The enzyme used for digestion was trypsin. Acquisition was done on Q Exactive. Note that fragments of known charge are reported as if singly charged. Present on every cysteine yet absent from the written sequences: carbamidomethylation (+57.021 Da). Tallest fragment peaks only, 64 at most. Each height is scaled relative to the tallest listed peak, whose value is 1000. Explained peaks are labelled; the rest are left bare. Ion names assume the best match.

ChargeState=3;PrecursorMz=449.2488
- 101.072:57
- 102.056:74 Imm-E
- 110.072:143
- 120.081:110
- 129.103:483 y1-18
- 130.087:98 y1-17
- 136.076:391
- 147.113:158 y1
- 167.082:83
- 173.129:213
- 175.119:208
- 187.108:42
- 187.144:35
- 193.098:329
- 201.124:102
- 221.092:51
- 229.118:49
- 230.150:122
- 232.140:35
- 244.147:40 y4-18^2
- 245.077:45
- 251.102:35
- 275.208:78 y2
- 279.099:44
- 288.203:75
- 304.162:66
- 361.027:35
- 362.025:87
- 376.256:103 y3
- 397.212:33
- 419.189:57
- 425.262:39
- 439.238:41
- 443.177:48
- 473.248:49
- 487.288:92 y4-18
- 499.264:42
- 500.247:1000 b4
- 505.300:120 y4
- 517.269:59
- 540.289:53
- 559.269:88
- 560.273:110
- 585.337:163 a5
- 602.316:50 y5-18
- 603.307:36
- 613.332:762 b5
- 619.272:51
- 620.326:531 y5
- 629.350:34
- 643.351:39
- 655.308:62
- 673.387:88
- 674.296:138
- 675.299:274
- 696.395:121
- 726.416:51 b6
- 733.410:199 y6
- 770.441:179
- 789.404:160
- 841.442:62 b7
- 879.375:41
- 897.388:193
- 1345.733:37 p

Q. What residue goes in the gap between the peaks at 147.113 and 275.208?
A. The spacing comes out at 128.095. That corresponds to lysine (K), residue mass 128.095.

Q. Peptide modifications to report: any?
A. Yes, report deamidation on N3.

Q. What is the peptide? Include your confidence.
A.
#1 LRN(+0.98)DILDETKK: 95%